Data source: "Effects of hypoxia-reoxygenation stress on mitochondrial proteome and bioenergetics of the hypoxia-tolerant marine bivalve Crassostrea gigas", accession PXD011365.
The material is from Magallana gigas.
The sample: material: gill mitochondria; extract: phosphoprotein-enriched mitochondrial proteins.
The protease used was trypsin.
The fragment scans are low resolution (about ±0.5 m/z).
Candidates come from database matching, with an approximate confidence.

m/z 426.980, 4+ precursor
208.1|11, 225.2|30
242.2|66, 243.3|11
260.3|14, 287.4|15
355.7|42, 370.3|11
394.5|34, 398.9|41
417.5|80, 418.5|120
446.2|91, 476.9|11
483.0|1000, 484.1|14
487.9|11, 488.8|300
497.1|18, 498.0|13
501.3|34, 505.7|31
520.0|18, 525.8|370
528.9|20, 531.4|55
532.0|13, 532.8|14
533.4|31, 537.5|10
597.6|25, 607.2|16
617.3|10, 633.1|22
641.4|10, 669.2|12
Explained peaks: 355.7 [y8^3+]; 597.6 [y9^2+ +E]; 398.9 [y9^3+]; 633.1 [y10^2+ +A]; 446.2 [y11^3+ +A]; 531.4 [y13^3+ +QQ]; 242.2 [b2 +LQ]; 225.2 [b2-NH3]; 488.8 [y12^3+ or y7-NH3^2+]
Candidate: LQQAAEAYKELERR (99%)
Modified residues: none | Formula: C73H121N23O24 | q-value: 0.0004